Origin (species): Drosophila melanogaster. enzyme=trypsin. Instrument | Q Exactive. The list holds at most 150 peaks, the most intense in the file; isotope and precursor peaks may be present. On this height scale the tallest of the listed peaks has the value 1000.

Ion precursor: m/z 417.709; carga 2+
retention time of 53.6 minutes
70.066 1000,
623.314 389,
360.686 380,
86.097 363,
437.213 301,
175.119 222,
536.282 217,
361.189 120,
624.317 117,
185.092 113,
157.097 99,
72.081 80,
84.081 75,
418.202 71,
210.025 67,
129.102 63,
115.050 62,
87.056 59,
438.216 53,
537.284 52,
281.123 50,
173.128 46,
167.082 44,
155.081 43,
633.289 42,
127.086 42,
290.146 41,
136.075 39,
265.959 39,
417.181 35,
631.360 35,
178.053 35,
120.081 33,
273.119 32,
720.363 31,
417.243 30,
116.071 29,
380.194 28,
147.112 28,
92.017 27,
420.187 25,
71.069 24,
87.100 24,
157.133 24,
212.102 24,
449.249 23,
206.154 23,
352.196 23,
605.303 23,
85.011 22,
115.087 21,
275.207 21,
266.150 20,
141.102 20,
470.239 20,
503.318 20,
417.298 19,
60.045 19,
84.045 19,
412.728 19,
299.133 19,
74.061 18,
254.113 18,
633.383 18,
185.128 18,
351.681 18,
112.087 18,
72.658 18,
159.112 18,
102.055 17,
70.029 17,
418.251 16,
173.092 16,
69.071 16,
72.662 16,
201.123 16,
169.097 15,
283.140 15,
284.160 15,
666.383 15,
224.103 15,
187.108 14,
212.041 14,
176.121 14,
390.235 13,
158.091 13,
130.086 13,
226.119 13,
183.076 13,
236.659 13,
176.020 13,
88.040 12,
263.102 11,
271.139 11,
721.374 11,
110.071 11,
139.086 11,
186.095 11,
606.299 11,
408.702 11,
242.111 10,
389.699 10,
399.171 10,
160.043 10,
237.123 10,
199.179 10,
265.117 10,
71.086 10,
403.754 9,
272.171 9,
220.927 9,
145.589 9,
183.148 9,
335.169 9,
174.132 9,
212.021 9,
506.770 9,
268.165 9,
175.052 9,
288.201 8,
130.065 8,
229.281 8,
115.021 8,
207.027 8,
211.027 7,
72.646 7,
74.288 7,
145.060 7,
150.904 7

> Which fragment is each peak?
y1 +R 175.119
y2 +D 290.146
y3 +F 437.213
y4 +V 536.282
y5 +S 623.314
y6 +P 720.363
y6++ 360.686
b2 +GG 115.050
b3 +P 212.102
b4 +S 299.133
y1-NH3 158.091
y2-NH3 273.119
y3-NH3 420.187
y5-H2O 605.303
y6-H2O++ 351.681
b4-H2O 281.123
b5-H2O 380.194
a2 87.056
a4 271.139
precursor-H2O++ 408.702
int(GP-CO) 127.086
int(GP) 155.081
int(PS-CO) 157.097
int(SV-CO) 159.112
int(PS-H2O) 167.082
int(SV-H2O) 169.097
int(PS) 185.092
int(SV) 187.108
int(GPS-H2O) 224.103
int(GPS) 242.111
int(FD) 263.102
int(PSV-H2O) 266.150
int(PSV) 284.160
immonium S 60.045
immonium P 70.066
immonium V 72.081
immonium D 88.040
immonium R-NH3 112.087
immonium F 120.081
immonium P M+1 71.069
y1 M+1 176.121
int(PS) M+1 186.095
y6++ M+1 361.189
y3 M+1 438.216
y4 M+1 537.284
y5 M+1 624.317

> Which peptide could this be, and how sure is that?
GGPSVFDR - near certain, 99%

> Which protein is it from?
Mf5 protein (Mf, Q9VFC7), residues 197 to 204 (shared; other genes: 1).

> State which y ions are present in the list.
y1, y2, y3, y4, y5 and y6.

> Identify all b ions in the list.
b2, b3 and b4.

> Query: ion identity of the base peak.
You are looking at immonium P at m/z 70.066, which corresponds to the immonium ion of proline.